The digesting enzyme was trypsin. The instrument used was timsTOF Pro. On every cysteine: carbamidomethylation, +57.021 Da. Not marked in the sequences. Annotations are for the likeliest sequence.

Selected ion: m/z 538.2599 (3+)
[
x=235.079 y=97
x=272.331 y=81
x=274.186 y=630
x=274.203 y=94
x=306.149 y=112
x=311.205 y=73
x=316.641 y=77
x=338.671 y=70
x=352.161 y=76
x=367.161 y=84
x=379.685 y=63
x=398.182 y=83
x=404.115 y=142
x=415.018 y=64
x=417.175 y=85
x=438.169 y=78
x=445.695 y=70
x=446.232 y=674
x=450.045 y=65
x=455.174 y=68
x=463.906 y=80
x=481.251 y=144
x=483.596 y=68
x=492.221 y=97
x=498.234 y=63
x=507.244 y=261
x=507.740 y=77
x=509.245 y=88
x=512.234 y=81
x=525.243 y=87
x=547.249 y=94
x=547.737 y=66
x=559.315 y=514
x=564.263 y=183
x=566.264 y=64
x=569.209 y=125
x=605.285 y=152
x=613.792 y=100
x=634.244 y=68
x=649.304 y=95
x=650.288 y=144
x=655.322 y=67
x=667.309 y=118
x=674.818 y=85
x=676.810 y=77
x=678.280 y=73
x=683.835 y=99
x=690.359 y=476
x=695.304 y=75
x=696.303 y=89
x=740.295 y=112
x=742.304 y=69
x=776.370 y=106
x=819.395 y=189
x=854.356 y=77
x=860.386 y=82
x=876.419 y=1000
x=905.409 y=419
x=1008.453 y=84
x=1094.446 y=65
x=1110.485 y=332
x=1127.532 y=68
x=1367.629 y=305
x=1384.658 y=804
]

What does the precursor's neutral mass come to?
Neutral mass = 3 × (m/z − 1.00728) = 1611.758 Da.

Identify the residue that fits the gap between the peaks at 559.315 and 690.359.
Spacing 131.044 -> methionine (M), residue mass 131.040.

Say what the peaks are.
274.186 y2 +VR
446.232 y4 +GD
559.315 y5 +I
690.359 y6 +M
819.395 y7 +E
876.419 y8 +G
507.244 y9^2 +H
1127.532 y10 +N
564.263 y10^2
613.792 y11^2 +V
1384.658 y13 +GT
498.234 y9-H2O^2
1110.485 y10-NH3
605.285 y11-NH3^2
655.322 y12-H2O^2
1367.629 y13-NH3
683.835 y13-H2O^2
776.370 b8-H2O
905.409 b9-H2O
417.175 int. MIGD
438.169 int. NHGE

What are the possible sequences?
#1 EVGTVNHGEMIGDVR (prob. 0.99)

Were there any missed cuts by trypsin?
No missed sites.

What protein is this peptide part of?
Complement C3 (A0A286LVJ5, Sander lucioperca), residues 15 to 29 (other genes whose proteins hold it: 1).